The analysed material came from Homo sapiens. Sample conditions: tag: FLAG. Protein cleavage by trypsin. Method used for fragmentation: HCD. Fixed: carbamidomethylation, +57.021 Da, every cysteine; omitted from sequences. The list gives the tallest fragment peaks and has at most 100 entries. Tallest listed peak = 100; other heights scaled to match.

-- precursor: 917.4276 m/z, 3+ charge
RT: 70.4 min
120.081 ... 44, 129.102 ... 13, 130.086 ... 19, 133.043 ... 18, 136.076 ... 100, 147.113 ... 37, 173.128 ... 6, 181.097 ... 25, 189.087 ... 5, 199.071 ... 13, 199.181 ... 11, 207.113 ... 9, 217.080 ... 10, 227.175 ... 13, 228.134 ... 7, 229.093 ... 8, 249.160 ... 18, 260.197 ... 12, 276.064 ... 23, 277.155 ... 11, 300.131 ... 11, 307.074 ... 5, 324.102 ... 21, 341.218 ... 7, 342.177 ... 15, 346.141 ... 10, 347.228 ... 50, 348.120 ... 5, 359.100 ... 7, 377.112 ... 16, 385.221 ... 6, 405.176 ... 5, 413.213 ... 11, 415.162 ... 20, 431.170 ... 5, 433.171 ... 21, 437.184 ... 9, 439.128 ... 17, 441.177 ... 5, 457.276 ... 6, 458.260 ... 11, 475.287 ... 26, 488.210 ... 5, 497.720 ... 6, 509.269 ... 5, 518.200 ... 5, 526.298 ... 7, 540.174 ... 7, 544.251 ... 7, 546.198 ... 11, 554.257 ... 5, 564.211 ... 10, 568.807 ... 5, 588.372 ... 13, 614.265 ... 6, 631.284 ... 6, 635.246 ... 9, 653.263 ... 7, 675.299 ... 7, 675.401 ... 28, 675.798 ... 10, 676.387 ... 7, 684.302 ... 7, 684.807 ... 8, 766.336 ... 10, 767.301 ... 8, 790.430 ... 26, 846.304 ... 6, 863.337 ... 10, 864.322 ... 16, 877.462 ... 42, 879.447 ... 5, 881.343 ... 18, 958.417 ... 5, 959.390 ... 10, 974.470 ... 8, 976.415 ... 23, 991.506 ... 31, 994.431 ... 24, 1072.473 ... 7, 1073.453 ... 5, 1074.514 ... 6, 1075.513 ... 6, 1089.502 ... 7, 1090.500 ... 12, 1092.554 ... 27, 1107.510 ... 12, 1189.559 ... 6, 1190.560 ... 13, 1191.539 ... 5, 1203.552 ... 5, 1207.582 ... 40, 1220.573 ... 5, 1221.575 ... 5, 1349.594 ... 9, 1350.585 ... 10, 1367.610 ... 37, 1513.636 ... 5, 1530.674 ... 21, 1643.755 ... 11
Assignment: ESFSMANNIILYCDTNSDSLQSLK
Match probability: 0.99
Other candidates: none close
Error: +1.3 ppm; Bond coverage: 19 of 23; Source protein: Mitogen-activated protein kinase kinase kinase 5 (MAP3K5, Q99683); Location: 173-196; Organism: Homo sapiens; Order not fixed by the main ion series: E1-S2, F3-A6
Assignments: y1 at 147.113 | y2 at 260.197 | y3 at 347.228 | y4 at 475.287 | y5 at 588.372 | y6 at 675.401 | y7 at 790.430 | y8 at 877.462 | y9 at 991.506 | y10 at 1092.554 | y11 at 1207.582 | y12 at 1367.610 | y12++ at 684.302 | y13 at 1530.674 | y14 at 1643.755 | b2 at 217.080 | b6 at 653.263 | b7 at 767.301 | b8 at 881.343 | b9 at 994.431 | b10 at 1107.510 | y1-H2O at 129.102 | y1-NH3 at 130.086 | y4-H2O at 457.276 | y4-NH3 at 458.260 | y9-NH3 at 974.470 | y11-H2O at 1189.559 | y11-NH3 at 1190.560 | y12-H2O at 1349.594 | y12-NH3 at 1350.585 | y12-H2O++ at 675.299 | y12-NH3++ at 675.798 | y13-NH3 at 1513.636 | b2-H2O at 199.071 | b3-H2O at 346.141 | b4-H2O at 433.171 | b5-H2O at 564.211 | b6-H2O at 635.246 | b8-H2O at 863.337 | b8-NH3 at 864.322 | b9-H2O at 976.415 | b10-H2O at 1089.502 | a2 at 189.087 | int(II-CO) at 199.181 | int(II) at 227.175 | int(NI) at 228.134 | int(NN) at 229.093 | int(LY-CO) at 249.160 | int(CD) at 276.064 | int(LY) at 277.155 | int(ANN) at 300.131 | int(YC) at 324.102 | int(NII) at 341.218 | int(NNI) at 342.177 | int(CDT-H2O) at 359.100 | int(CDT) at 377.112 | int(ANNI) at 413.213 | int(MANN) at 431.170 | int(LYC) at 437.184 | int(YCD) at 439.128 | int(YCDT) at 540.174 | immonium F at 120.081 | immonium C(cam) at 133.043 | immonium Y at 136.076 | y12++ iso1 at 684.807